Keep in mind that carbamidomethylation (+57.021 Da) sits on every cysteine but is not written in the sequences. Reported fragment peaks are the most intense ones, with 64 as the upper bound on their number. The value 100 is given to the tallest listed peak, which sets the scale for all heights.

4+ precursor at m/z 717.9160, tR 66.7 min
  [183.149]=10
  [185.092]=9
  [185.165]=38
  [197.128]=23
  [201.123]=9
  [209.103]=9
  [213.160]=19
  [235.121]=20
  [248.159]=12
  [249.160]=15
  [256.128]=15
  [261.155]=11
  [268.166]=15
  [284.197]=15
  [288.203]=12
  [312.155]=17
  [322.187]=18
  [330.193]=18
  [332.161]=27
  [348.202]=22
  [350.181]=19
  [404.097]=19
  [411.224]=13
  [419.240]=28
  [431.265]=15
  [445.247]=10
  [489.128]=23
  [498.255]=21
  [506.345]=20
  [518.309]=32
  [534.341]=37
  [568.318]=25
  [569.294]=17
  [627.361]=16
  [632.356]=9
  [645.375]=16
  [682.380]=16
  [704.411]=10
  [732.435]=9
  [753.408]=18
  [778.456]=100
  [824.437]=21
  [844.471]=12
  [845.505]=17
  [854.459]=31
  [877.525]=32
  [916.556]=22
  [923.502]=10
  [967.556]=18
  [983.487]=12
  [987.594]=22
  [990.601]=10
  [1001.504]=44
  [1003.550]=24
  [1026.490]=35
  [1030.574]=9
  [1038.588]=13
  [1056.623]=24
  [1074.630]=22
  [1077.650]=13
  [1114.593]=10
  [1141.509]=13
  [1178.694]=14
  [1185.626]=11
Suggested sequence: LVALHPTLAASPAYLTATSIVPLHAVNK
ID confidence: 0.99
PTMs: none; Chemical formula: C133H218N34O36; Calculated mass: 2867.6273 Da; Precursor mass error: +2.6 ppm; Intensity explained: 48%; Backbone bonds with an ion: 15 of 27; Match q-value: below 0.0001; Neutral mass: 2867.635 Da
Annotation:
- 185.17: a2
- 213.16: b2
- 256.13: int. ASP
- 261.16: y2
- 284.20: b3
- 322.19: int. ALH
- 332.16: int. PAY
- 419.24: int. ALHP
- 431.27: y4
- 445.25: int. PAYL
- 506.35: a5
- 518.31: int. PLHAV
- 534.34: b5
- 568.32: y5
- 732.44: b7
- 778.46: y7
- 877.53: y8
- 916.56: b9
- 987.59: b10
- 990.60: y9
- 1003.55: y20-H2O^2
- 1056.62: b11-H2O
- 1074.63: b11
- 1077.65: y10
- 1178.69: y11
Further peaks fit a co-eluting peptide: HPLPLSPSDGIAITALASYTK [z=3] - y2 248.16, b3 348.20, y3 411.22, y4 498.26, y5 569.29, b6 645.38, y6 682.38, y7 753.41, y8 854.46, b10 1001.50, y10 1038.59, b11 1114.59, b12 1185.63

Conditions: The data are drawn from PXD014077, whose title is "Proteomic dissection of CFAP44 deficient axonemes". Sample source (organism): Leishmania mexicana MHOM/GT/2001/U1103. Sample details: strain: MHOM/GT/2001/U1103 Cas9 T7; material: flagellar skeletons (axonemes) of promastigotes; genotype: parental (Cas9 T7); extract: detergent- and salt-insoluble flagellar skeleton fraction. The sample was digested using trypsin. Fragmentation: HCD; instrument: Q Exactive.